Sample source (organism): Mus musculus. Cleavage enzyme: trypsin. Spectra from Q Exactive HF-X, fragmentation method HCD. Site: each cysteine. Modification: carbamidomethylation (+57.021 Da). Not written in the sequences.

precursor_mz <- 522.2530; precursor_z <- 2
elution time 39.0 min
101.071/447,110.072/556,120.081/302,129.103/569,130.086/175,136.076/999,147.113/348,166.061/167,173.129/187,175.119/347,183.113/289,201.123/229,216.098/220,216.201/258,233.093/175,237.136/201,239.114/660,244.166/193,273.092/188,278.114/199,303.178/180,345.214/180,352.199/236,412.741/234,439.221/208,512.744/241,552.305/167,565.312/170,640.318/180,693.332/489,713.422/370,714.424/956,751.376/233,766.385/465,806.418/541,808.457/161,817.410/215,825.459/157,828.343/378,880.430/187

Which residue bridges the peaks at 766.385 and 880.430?
Gap: 114.045 | Match: asparagine (N) | Residue mass: 114.043

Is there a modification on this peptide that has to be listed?
No, there is none to report.

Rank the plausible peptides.
YNSNSGFVR
P(correct): 90%
Also possible: none close

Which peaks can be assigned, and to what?
F immonium 120.081 | Y immonium 136.076 | y1 175.119 | b2 278.114 | y5 565.312 | y7 766.385 | y8 880.430

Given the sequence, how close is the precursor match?
The calculated value is m/z 522.2489, and the resulting error is +7.9 ppm.

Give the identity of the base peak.
Peak at m/z 136.076, assigned Y immonium: the immonium ion of tyrosine.

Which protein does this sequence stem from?
Eukaryotic elongation factor 2 kinase (Eef2k, O08796), residues 238 to 246.

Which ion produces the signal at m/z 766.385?
At m/z 766.385: y7, corresponding to the last 7 residues (SNSGFVR), charge 1+.